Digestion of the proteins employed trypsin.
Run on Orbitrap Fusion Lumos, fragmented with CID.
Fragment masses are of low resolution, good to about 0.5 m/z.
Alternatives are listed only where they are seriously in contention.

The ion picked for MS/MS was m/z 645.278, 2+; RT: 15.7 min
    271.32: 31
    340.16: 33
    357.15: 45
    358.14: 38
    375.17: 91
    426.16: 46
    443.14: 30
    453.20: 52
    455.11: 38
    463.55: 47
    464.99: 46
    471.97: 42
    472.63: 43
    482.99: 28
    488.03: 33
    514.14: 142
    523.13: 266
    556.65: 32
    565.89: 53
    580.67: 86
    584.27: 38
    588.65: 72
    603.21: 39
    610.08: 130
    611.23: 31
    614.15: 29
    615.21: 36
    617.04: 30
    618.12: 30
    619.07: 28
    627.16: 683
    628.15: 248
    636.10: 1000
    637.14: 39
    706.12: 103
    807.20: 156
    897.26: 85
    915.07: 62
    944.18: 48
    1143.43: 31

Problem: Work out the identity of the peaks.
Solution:
y(2) +C[+125.0477]K 375.17
y(3) +I 488.03
y(5) +SM 706.12
y(6) +T 807.20
y(7) +H 944.18
y(7)^2 472.63
y(8)^2 +T 523.13
y(9)^2 +D 580.67
b(4) 482.99
b(8) 915.07
y(8)-H2O^2 514.14
b(4)-H2O 464.99
b(8)-H2O 897.26
a(4) 455.11
parent-H2O^2 636.10

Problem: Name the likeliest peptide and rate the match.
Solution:
1) EDTHTSMIC[+125.0477]K	99%

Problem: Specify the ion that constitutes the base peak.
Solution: For m/z 636.10, the assignment is parent-H2O^2: the whole peptide after loss of water.

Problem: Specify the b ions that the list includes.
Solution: b4 and b8.

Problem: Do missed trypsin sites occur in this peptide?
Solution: There are none.